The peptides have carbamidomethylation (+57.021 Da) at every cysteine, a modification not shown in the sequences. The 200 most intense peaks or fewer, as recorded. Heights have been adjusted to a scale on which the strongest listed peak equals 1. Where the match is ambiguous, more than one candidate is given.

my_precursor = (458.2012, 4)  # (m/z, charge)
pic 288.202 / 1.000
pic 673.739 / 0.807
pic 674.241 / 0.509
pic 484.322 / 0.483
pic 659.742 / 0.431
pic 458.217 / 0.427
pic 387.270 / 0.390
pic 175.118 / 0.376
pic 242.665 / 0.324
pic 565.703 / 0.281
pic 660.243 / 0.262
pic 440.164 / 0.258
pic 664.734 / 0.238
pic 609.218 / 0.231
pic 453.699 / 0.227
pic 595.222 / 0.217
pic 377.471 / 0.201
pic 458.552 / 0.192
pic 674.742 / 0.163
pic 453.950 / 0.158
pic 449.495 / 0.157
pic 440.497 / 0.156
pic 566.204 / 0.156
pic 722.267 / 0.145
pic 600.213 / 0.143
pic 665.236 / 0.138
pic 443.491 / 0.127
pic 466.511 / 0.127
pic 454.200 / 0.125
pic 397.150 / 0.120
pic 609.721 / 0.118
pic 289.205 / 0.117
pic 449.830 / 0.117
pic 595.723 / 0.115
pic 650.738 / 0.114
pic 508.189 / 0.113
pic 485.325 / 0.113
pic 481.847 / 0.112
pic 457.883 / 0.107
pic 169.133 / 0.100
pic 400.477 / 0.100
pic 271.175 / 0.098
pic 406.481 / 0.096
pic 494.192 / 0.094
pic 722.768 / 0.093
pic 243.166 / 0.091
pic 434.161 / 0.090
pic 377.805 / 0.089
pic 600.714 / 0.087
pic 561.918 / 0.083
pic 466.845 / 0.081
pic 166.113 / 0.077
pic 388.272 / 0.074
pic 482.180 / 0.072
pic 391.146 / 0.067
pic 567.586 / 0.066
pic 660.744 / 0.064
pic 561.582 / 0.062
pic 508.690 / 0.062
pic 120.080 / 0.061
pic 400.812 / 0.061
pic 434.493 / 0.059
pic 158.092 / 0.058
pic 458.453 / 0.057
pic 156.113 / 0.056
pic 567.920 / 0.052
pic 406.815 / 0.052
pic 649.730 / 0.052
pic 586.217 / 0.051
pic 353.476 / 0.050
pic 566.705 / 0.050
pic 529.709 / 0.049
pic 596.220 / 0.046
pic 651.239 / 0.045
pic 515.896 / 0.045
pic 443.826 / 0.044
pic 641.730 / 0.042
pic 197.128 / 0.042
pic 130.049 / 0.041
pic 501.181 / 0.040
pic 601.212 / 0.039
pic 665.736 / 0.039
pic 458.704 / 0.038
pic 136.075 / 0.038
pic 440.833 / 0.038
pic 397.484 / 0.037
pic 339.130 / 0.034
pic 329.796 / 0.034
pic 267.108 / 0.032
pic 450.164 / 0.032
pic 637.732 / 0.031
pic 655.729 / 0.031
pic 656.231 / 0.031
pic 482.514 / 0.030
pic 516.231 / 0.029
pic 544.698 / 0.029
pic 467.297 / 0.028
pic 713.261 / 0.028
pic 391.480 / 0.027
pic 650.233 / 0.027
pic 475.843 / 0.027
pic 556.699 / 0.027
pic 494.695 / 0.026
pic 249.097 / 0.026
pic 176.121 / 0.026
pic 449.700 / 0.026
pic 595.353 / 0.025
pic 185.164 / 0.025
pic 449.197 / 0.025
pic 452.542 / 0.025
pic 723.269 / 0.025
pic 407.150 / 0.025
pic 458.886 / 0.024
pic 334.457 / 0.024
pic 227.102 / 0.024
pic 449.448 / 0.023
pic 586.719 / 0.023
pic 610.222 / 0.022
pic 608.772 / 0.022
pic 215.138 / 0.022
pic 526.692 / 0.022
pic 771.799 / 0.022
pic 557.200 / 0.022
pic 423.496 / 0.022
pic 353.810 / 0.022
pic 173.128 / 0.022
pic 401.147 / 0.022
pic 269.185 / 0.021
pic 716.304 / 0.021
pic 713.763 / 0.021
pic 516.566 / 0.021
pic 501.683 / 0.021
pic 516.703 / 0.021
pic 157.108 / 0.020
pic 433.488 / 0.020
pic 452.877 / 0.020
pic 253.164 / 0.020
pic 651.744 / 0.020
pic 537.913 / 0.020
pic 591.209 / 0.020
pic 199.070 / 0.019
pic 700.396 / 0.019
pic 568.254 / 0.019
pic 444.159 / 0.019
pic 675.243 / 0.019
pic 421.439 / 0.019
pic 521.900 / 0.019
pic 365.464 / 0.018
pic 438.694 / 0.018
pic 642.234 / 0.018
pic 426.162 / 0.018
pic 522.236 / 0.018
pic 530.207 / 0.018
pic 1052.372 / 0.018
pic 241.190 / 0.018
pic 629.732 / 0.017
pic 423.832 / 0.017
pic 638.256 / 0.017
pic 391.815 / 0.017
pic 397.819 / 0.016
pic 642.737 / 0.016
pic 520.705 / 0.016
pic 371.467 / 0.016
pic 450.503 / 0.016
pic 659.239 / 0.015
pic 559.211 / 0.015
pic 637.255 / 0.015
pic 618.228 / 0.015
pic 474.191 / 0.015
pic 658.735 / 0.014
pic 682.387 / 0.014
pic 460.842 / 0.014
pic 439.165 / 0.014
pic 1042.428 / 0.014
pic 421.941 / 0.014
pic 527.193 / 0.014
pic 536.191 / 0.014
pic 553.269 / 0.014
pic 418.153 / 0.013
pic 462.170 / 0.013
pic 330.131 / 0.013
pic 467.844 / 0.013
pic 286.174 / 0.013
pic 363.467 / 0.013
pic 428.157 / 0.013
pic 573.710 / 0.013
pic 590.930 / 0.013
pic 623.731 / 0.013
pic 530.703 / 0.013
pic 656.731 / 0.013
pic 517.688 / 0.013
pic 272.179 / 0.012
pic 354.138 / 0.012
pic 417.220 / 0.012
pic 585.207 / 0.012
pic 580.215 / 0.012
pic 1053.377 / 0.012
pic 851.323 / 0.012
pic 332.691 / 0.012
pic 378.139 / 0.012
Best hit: [Gln->pyro-Glu]-QM[Oxidation]SHEHEHDSEPVLR
Chance of being right: 0.98
Other contenders: none
Modifications: cyclisation to pyroglutamate on the N-terminus and oxidation on M2
Chemical formula: C75H112N24O28S
Calculated mass: 1828.7799 Da
Precursor mass error: -2.3 ppm
Share of listed intensity explained: 59%
Cleavages seen: 7 of 14
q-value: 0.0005
Protein: Putative blue (Type 1) copper domain protein (NVIE_027550, A0A060HVG4)
Organism: Nitrososphaera viennensis
Order taken from the database: Q1-H8
Peak identities:
| m/z | ion |
|---|---|
| 175.12 | y1 |
| 288.20 | y2 |
| 387.27 | y3 |
| 484.32 | y4 |
| 242.67 | y4^2 |
| 700.40 | y6 |
| 508.19 | b8^2 |
| 339.13 | b8^3 |
| 565.70 | b9^2 |
| 377.47 | b9^3 |
| 609.22 | b10^2 |
| 406.48 | b10^3 |
| 673.74 | b11^2 |
| 449.50 | b11^3 |
| 722.27 | b12^2 |
| 481.85 | b12^3 |
| 771.80 | b13^2 |
| 157.11 | y1-H2O |
| 158.09 | y1-NH3 |
| 271.18 | y2-NH3 |
| 467.30 | y4-NH3 |
| 595.35 | y5-H2O |
| 682.39 | y6-H2O |
| 556.70 | b9-H2O^2 |
| 600.21 | b10-H2O^2 |
| 664.73 | b11-H2O^2 |
| 713.26 | b12-H2O^2 |
| 453.70 | prec-H2O^4 |
| 453.95 | prec-NH3^4 |
| 169.13 | int. PV-CO |
| 197.13 | int. PV |
| 227.10 | int. EP |
| 249.10 | int. HE-H2O |
| 267.11 | int. HE |
| 354.14 | int. SHE |
| 176.12 | y1 M+1 |
| 243.17 | y4^2 M+1 |
| 272.18 | y2-NH3 M+1 |
| 289.21 | y2 M+1 |
| 377.81 | b9^3 M+1 |
| 378.14 | b9^3 M+2 |
| 388.27 | y3 M+1 |
| 406.82 | b10^3 M+1 |
| 407.15 | b10^3 M+2 |
| 449.83 | b11^3 M+1 |
| 450.16 | b11^3 M+2 |
| 454.20 | prec-NH3^4 M+1 |
| 482.18 | b12^3 M+1 |
| 482.51 | b12^3 M+2 |
| 485.33 | y4 M+1 |
| 508.69 | b8^2 M+1 |
| 557.20 | b9-H2O^2 M+1 |
| 566.20 | b9^2 M+1 |
| 566.71 | b9^2 M+2 |
| 600.71 | b10-H2O^2 M+1 |
| 601.21 | b10-H2O^2 M+2 |
| 609.72 | b10^2 M+1 |
| 610.22 | b10^2 M+2 |
| 665.24 | b11-H2O^2 M+1 |
| 665.74 | b11-H2O^2 M+2 |
| 674.24 | b11^2 M+1 |
| 674.74 | b11^2 M+2 |
| 675.24 | b11^2 M+3 |
| 713.76 | b12-H2O^2 M+1 |
| 722.77 | b12^2 M+1 |
| 723.27 | b12^2 M+2 |

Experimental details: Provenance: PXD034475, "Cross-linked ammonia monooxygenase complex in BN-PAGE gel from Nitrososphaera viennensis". The biological material was derived from Nitrososphaera viennensis EN76. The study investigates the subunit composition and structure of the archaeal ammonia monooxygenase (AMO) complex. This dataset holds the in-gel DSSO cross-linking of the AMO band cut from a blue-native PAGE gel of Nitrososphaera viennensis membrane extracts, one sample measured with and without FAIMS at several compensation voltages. Sample conditions: strain: EN76; material: membrane protein complex (ammonia monooxygenase band); treatment: DSSO cross-linking; medium: freshwater medium with ammonium chloride and pyruvate, continuous culture; extract: DDM membrane extract, BN-PAGE band 7. Protein cleavage by trypsin. The instrument was Q Exactive HF, and the fragmentation method was HCD.